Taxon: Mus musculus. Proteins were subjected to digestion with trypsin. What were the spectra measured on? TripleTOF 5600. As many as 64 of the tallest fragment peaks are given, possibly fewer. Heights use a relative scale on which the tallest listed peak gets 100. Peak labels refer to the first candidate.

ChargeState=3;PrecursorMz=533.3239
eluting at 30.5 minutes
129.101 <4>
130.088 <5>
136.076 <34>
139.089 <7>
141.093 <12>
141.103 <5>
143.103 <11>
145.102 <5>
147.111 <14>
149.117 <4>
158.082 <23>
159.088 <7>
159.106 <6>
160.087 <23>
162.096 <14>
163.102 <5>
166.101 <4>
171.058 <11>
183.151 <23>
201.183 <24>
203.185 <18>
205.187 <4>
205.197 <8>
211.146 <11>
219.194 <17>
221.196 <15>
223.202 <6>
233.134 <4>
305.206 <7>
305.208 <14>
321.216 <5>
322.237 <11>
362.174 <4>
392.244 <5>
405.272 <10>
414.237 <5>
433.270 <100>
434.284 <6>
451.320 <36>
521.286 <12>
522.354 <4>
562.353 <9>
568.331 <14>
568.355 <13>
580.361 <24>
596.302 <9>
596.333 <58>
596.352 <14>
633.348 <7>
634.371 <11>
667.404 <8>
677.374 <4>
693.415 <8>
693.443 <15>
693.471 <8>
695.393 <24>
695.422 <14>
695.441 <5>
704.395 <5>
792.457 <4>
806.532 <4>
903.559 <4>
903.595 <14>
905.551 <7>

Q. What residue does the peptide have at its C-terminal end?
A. Residue: lysine (K).

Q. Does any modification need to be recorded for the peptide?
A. Yes, record an iTRAQ 8-plex tag on the N-terminus and an iTRAQ 8-plex tag on K8.

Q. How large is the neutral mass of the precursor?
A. Subtract 1.00728 from the m/z and multiply the result by 3: 1596.950 Da.

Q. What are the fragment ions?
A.
m/z 136.076: immonium Y
m/z 183.151: int. PI-28
m/z 211.146: int. PI
m/z 405.272: a1
m/z 433.270: b1
m/z 434.284: y1-17
m/z 451.320: y1
m/z 562.353: y2-18
m/z 568.331: a2
m/z 580.361: y2
m/z 596.333: b2
m/z 667.404: a3
m/z 693.443: y3
m/z 695.393: b3
m/z 792.457: b4
m/z 806.532: y4
m/z 903.595: y5
m/z 905.551: b5

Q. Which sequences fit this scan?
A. (itraq8)-QYVPIIEK(itraq8)
ID confidence: 0.90

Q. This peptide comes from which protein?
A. Lanosterol 14-alpha demethylase (Cyp51a1, Q8K0C4), residues 170 to 177.

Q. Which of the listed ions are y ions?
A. y1, y2, y3, y4 and y5.